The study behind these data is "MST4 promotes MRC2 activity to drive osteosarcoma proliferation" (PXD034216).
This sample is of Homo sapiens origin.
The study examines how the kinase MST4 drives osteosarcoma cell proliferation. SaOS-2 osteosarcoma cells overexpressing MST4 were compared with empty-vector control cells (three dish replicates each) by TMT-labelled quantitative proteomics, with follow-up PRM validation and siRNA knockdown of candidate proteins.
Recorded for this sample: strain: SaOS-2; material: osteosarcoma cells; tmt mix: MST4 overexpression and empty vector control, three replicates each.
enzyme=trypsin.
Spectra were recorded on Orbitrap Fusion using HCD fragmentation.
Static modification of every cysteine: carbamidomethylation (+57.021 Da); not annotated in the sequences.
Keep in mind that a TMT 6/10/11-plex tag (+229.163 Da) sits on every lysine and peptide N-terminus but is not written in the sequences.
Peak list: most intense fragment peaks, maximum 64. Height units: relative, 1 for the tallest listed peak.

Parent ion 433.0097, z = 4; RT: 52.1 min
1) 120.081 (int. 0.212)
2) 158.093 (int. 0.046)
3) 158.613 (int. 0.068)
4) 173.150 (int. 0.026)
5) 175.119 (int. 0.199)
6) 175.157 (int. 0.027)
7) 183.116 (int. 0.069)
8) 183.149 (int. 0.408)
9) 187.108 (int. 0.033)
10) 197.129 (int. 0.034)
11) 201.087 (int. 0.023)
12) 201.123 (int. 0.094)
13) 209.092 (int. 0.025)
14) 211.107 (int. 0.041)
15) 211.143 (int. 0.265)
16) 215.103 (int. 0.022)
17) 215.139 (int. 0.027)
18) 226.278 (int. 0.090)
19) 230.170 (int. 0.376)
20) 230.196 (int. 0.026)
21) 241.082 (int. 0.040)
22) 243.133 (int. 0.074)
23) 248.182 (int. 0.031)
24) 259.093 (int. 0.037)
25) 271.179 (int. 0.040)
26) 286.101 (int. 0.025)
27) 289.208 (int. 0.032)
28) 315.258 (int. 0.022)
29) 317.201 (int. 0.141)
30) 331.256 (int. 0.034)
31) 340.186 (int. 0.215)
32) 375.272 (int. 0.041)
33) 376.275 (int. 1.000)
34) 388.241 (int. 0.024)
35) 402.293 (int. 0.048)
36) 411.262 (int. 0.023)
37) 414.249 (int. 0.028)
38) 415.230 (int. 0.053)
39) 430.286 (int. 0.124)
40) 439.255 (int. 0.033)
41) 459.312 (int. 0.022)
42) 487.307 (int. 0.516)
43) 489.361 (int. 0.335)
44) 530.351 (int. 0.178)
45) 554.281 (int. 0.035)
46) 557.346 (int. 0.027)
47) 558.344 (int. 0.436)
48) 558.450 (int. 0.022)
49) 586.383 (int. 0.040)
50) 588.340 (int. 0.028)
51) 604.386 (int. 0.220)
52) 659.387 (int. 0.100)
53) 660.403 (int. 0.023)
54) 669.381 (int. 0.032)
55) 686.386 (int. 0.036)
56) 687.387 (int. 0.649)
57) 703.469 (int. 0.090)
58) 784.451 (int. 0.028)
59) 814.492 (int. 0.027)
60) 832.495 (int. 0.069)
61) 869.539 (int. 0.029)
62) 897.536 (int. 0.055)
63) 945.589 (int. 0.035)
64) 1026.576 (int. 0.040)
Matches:
* SLGAEPLEVDLK (99%)
Mods: only the fixed ones
Chemical formula: C72[13C]8H135N15[15N]2O24
Error: +1.3 ppm
Matched intensity: 78%
Cleavages seen: 11 of 11
Protein match: NAD(P) transhydrogenase, mitochondrial (NNT, Q13423)
Taxon: Homo sapiens
Residues whose order the peaks leave open: none
Interpreted peaks:
1) 120.081 (int. 0.212) "?"
2) 158.093 (int. 0.046) "?"
3) 158.613 (int. 0.068) "?"
4) 173.150 (int. 0.026) "?"
5) 175.119 (int. 0.199) "?"
6) 175.157 (int. 0.027) "?"
7) 183.116 (int. 0.069) "?"
8) 183.149 (int. 0.408) "internal PL-CO"
9) 187.108 (int. 0.033) "internal VD-CO"
10) 197.129 (int. 0.034) "?"
11) 201.087 (int. 0.023) "internal AE"
12) 201.123 (int. 0.094) "?"
13) 209.092 (int. 0.025) "?"
14) 211.107 (int. 0.041) "?"
15) 211.143 (int. 0.265) "internal PL"
16) 215.103 (int. 0.022) "internal VD"
17) 215.139 (int. 0.027) "internal LE-CO"
18) 226.278 (int. 0.090) "?"
19) 230.170 (int. 0.376) "whole tag"
20) 230.196 (int. 0.026) "?"
21) 241.082 (int. 0.040) "?"
22) 243.133 (int. 0.074) "internal LE"
23) 248.182 (int. 0.031) "?"
24) 259.093 (int. 0.037) "?"
25) 271.179 (int. 0.040) "?"
26) 286.101 (int. 0.025) "?"
27) 289.208 (int. 0.032) "a1"
28) 315.258 (int. 0.022) "?"
29) 317.201 (int. 0.141) "b1"
30) 331.256 (int. 0.034) "?"
31) 340.186 (int. 0.215) "internal EPL"
32) 375.272 (int. 0.041) "?"
33) 376.275 (int. 1.000) "y1"
34) 388.241 (int. 0.024) "?"
35) 402.293 (int. 0.048) "a2"
36) 411.262 (int. 0.023) "?"
37) 414.249 (int. 0.028) "?"
38) 415.230 (int. 0.053) "?"
39) 430.286 (int. 0.124) "b2"
40) 439.255 (int. 0.033) "internal PLEV"
41) 459.312 (int. 0.022) "a3"
42) 487.307 (int. 0.516) "b3"
43) 489.361 (int. 0.335) "y2"
44) 530.351 (int. 0.178) "a4"
45) 554.281 (int. 0.035) "internal PLEVD"
46) 557.346 (int. 0.027) "?"
47) 558.344 (int. 0.436) "b4"
48) 558.450 (int. 0.022) "?"
49) 586.383 (int. 0.040) "y3-H2O"
50) 588.340 (int. 0.028) "?"
51) 604.386 (int. 0.220) "y3"
52) 659.387 (int. 0.100) "a5"
53) 660.403 (int. 0.023) "?"
54) 669.381 (int. 0.032) "b5-H2O"
55) 686.386 (int. 0.036) "?"
56) 687.387 (int. 0.649) "b5"
57) 703.469 (int. 0.090) "?"
58) 784.451 (int. 0.028) "b6"
59) 814.492 (int. 0.027) "y5-H2O"
60) 832.495 (int. 0.069) "y5"
61) 869.539 (int. 0.029) "?"
62) 897.536 (int. 0.055) "b7"
63) 945.589 (int. 0.035) "y6"
64) 1026.576 (int. 0.040) "b8"